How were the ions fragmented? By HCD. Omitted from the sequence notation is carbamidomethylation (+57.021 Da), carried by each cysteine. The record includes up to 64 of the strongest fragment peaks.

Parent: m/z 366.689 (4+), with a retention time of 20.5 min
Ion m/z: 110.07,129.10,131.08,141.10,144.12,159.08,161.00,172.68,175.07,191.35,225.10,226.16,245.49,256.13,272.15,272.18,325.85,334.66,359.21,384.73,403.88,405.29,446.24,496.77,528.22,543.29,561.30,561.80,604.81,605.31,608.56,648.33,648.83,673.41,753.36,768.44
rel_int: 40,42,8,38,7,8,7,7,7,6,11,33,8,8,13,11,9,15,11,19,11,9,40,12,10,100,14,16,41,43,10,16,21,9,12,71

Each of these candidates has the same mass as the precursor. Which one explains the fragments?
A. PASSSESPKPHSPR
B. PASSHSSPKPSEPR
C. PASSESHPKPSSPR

C, sequence PASSESHPKPSSPR. Matches among the b and y ions: 6 for A, 5 for B and 12 for C.

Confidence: 99%
Ions assigned:
imm. H: 110.07
AS-CO internal: 131.08
a2: 141.10
AS internal: 159.08
SS internal: 175.07
SH internal: 225.10
PK internal: 226.16
b3: 256.13
y5^2+: 272.15
y2: 272.18
y3: 359.21
y7^2+: 384.73
y4: 446.24
y9^2+: 496.77
y5: 543.29
y10^2+: 561.30
y10^2+ isotope: 561.80
y11^2+: 604.81
y11^2+ isotope: 605.31
y12^2+: 648.33
y12^2+ isotope: 648.83
y7: 768.44